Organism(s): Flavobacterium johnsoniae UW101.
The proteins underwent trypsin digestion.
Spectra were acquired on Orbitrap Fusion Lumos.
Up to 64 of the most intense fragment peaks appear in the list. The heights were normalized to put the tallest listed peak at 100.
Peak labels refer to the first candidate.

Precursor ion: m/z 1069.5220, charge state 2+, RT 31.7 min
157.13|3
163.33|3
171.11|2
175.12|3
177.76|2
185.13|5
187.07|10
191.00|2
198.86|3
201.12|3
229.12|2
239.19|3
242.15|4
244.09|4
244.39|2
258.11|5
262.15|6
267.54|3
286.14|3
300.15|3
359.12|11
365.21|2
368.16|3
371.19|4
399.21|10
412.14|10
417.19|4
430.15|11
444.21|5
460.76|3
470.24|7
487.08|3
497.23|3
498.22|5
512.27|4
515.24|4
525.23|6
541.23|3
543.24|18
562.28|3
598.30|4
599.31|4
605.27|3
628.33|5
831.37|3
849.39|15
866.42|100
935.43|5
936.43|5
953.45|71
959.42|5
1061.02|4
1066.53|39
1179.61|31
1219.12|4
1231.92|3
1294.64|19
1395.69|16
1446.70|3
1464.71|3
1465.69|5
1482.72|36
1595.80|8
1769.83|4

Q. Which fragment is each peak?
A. 175.12 y(1) +R | 262.15 y(2) +S | 399.21 y(3) +H | 470.24 y(4) +A | 598.30 y(5) +Q | 866.42 y(8) +PGN | 953.45 y(9) +S | 1066.53 y(10) +L | 1179.61 y(11) +L | 1294.64 y(12) +D | 1395.69 y(13) +T | 1482.72 y(14) +S | 1595.80 y(15) +I | 185.13 b(2) +IA | 242.15 b(3) +G | 371.19 b(4) +E | 543.24 b(6) +GD | 959.42 b(10) | 849.39 y(8)-NH3 | 935.43 y(9)-H2O | 936.43 y(9)-NH3 | 1464.71 y(14)-H2O | 1465.69 y(14)-NH3 | 525.23 b(6)-H2O | 157.13 a(2) | 515.24 a(6) | 187.07 int. GE | 201.12 int. IS | 229.12 int. DI | 244.09 int. GEG | 258.11 int. AGE | 286.14 int. GDI | 359.12 int. GEGD | 417.19 int. DIST

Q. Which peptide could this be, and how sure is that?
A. IAGEGDISTDLLSPGNQAHSR
Match confidence: very strong
Close rivals: n/a